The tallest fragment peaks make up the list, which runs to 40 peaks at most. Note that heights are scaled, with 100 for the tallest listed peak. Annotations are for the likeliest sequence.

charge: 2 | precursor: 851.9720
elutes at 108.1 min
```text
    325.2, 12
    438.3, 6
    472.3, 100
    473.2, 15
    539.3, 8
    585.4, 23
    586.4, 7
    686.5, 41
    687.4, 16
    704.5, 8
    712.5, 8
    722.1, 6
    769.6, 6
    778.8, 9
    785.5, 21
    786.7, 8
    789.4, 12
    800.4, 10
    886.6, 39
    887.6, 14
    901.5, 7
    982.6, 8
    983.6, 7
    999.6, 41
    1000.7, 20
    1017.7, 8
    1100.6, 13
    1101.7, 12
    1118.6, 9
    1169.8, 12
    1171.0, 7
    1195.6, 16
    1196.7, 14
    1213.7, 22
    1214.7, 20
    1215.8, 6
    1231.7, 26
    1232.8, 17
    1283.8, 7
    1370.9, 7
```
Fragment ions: 472.3: y4, 585.4: y5, 686.5: y6, 785.5: y7, 886.6: y8, 999.6: y9, 1169.8: y11, 1283.8: y12, 1370.9: y13, 704.5: b7, 1017.7: b10, 1118.6: b11, 1231.7: b12, 982.6: y9-NH3, 800.4: b8-NH3, 901.5: b9-NH3, 1100.6: b11-H2O, 1213.7: b12-H2O, 789.4: a8, 473.2: y4 M+1, 586.4: y5 M+1, 687.4: y6 M+1, 786.7: y7 M+1, 887.6: y8 M+1, 983.6: y9-NH3 M+1, 1000.7: y9 M+1, 1171.0: y11 M+1, 1214.7: b12-H2O M+1, 1232.8: b12 M+1
Rank 1: ANFSNGLLTVTLPKVE (99%)
PTMs: none | Monoisotopic mass: 1701.9301 Da | Precursor mass error: -0.4 ppm | Bond coverage: 9 of 15 | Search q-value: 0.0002 | Neutral mass: 1701.929 Da

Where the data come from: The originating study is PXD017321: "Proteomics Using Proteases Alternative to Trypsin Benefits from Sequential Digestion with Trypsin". The biological material was derived from Schizosaccharomyces pombe OY26. Sample conditions: strain: oy26; material: whole cell lysate; extract: in-gel digest with GluC. Peptides were produced with Glu-C as the protease. Measured on LTQ Orbitrap Elite (CID). Fragments were measured at unit resolution, so match them within 0.5 m/z.